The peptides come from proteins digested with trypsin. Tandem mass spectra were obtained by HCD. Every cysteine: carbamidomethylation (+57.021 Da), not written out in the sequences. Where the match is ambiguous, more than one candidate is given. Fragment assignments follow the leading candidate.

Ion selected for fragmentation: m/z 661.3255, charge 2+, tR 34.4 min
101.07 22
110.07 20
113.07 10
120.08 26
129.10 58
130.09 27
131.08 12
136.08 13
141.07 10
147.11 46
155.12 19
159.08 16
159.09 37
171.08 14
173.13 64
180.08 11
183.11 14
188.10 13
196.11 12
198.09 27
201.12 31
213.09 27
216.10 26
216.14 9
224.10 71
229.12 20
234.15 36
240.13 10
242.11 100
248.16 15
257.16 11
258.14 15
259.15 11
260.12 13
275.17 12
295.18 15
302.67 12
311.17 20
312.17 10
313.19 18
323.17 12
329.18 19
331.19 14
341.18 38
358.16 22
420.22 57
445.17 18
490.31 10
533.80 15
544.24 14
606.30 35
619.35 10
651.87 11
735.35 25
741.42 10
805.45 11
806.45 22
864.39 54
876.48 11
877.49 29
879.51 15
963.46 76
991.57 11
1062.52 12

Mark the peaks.
- y1, 147.11
- y2, 234.15
- y3, 420.22
- y4, 606.30
- y5, 735.35
- y6, 864.39
- y7, 963.46
- y8, 1062.52
- b2, 159.08
- b3, 260.12
- y1-H2O, 129.10
- y1-NH3, 130.09
- y2-H2O, 216.14
- b2-H2O, 141.07
- b3-H2O, 242.11
- b4-H2O, 341.18
- a2, 131.08
- TV-CO internal, 173.13
- TV-H2O internal, 183.11
- TV internal, 201.12
- VE internal, 229.12
- VEE internal, 358.16
- EEW internal, 445.17
- VEEW internal, 544.24
- imm W, 159.09

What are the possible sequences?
{"GTTVVEEWWSK": "99%"}

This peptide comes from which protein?
Expressed protein (EmuJ_000260400, A0A087W2G0), residues 264 to 274.

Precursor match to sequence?
The computed m/z is 661.3248; the error is therefore +1.1 ppm.

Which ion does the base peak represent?
m/z 242.11 is labelled b3-H2O, which refers to the first 3 residues (GTT), charge 1+ after loss of water.

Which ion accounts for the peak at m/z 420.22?
Identity of m/z 420.22: y3 - the last 3 residues (WSK), charge 1+.